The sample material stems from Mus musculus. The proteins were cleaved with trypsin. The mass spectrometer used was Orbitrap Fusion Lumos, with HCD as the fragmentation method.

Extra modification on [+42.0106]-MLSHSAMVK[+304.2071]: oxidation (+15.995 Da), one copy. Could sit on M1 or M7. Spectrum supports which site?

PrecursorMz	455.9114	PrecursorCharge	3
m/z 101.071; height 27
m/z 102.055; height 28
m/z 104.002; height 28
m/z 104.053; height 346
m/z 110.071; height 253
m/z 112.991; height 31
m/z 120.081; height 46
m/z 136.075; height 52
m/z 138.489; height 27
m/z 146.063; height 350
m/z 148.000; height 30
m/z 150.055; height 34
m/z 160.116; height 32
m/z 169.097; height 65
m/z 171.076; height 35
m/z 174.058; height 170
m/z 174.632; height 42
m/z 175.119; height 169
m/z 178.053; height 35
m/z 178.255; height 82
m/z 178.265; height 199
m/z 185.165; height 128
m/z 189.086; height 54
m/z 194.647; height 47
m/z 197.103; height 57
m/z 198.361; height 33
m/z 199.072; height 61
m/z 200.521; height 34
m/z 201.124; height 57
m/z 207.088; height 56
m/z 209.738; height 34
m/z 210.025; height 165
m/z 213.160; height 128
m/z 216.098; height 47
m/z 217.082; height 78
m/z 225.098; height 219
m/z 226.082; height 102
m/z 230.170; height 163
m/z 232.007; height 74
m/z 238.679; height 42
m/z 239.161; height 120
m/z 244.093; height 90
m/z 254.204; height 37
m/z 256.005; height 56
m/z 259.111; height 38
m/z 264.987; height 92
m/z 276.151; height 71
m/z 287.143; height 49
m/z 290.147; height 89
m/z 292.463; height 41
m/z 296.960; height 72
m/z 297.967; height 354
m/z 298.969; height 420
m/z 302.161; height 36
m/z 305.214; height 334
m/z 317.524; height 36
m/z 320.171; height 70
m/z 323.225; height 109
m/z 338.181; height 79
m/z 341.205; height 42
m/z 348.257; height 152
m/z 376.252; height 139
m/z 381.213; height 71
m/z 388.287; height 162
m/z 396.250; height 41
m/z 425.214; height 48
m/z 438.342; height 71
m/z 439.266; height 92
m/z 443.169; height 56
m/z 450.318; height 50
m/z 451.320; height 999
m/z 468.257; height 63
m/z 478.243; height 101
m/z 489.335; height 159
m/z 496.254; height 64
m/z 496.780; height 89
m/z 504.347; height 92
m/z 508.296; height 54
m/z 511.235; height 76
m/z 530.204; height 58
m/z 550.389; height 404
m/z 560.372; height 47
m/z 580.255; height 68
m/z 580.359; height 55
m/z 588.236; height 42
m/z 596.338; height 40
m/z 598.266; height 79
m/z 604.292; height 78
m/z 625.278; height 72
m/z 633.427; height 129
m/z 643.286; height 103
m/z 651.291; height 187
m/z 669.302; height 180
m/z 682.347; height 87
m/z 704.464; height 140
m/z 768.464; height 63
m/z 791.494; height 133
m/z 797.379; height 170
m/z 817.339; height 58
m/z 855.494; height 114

Take b(1) at 174.058, b(6) at 669.302 and y(5) at 855.494: this evidence fits M7 and not M1. The peptide is [+42.0106]-MLSHSAM[+15.9949]VK[+304.2071], with the modification on M7.

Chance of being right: 99%
Peak annotations: y(1) +K[+304.2071] (451.32) | y(2) +V (550.39) | y(4) +AM[+15.9949] (768.46) | y(5) +S (855.49) | y(6)^2 +H (496.78) | b(1) +[+42.0106]-M (174.06) | b(2) +L (287.14) | b(4) +SH (511.24) | b(5) +S (598.27) | b(6) +A (669.30) | y(3)-CH4SO (633.43) | y(4)-CH4SO (704.46) | y(5)-CH4SO (791.49) | b(5)-H2O (580.26) | b(6)-H2O (651.29) | a(1) (146.06) | LSH-H2O internal (320.17) | LSH internal (338.18) | LSHS internal (425.21) | HSAM[+15.9949] internal (443.17) | imm M (104.05) | imm H (110.07) | whole tag (305.21)